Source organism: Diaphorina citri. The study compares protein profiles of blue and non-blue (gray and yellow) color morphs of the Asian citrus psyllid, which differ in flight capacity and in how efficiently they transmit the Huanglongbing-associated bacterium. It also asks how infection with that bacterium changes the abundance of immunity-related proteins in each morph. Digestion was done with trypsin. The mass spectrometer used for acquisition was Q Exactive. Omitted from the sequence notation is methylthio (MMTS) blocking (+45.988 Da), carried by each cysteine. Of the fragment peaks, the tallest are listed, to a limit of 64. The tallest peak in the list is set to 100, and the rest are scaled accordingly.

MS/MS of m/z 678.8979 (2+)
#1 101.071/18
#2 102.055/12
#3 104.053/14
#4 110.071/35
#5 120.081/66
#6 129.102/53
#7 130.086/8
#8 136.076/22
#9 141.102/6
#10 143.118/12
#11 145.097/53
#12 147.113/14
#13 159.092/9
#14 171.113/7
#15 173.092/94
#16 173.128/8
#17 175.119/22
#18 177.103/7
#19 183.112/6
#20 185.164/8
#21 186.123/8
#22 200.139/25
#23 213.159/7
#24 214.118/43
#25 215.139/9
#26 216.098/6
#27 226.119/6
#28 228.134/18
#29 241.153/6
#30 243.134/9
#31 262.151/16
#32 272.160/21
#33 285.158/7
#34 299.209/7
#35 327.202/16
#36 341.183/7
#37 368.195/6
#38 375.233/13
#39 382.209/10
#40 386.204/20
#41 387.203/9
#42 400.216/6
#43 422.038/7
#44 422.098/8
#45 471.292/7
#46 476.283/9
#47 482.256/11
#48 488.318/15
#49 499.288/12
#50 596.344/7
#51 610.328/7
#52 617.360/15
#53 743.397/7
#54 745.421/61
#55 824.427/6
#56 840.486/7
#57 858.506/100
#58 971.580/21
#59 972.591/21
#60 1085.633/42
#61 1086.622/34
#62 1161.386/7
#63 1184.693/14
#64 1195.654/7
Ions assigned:
y1 175.119
y2 262.151
y3 375.233
y4 488.318
y5 617.360
y6 745.421
y7 858.506
y8 971.580
y9 1085.633
y10 1184.693
b2 173.092
b3 272.160
b4 386.204
b5 499.288
y4-NH3 471.292
y7-H2O 840.486
b4-H2O 368.195
b5-NH3 482.256
a2 145.097
internal-AV-CO 143.118
internal-AV 171.113
internal-VN-CO 186.123
internal-NI-CO 200.139
internal-VN 214.118
internal-EI-CO 215.139
internal-NI 228.134
internal-EI 243.134
internal-AVN 285.158
internal-VNI 327.202
Imm-Q 101.071
Imm-E 102.055
y8 isotope 972.591
Suggested sequence: TAVNIIQEILSR (99%)
PTMs: none
Elemental formula: C59H105N17O19
Precursor error: +2.9 ppm
Share of listed intensity explained: 64%
Cleavages seen: 10 of 11
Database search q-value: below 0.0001
Source protein: Uncharacterized protein LOC103521477 (LOC103521477, A0A1S3DMH1)
Location: 85-96
Species: Diaphorina citri
Observed mass: 1355.781 Da
Order taken from the database: T1-A2